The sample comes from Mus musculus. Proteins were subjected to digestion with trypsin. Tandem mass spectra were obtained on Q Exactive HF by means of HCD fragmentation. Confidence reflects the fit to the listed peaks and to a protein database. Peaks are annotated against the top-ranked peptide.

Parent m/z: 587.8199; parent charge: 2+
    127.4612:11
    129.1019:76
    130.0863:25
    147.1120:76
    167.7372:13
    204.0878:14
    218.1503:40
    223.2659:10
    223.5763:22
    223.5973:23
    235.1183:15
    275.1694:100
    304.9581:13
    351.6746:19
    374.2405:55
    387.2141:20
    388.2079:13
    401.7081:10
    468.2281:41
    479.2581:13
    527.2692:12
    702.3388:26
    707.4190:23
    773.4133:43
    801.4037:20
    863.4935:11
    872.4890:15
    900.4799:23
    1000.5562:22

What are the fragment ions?
y_1-H2O at 129.1019, y_1-NH3 at 130.0863, y_1 at 147.1120, y_2 at 218.1503, int(PH) at 235.1183, y_3 at 275.1694, b_6^2 at 351.6746, y_4 at 374.2405, b_4 at 468.2281, b_9^2 at 479.2581, b_6 at 702.3388, y_7 at 707.4190, a_7 at 773.4133, b_7 at 801.4037, a_8 at 872.4890, b_8 at 900.4799

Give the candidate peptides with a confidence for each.
SSHRPHVVGAK
Estimated probability: 0.98

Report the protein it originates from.
DNA topoisomerase 2-binding protein 1 (Topbp1, Q6ZQF0), residues 414 to 424.

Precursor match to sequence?
The calculated m/z comes out at 587.8256, for an error of -9.7 ppm.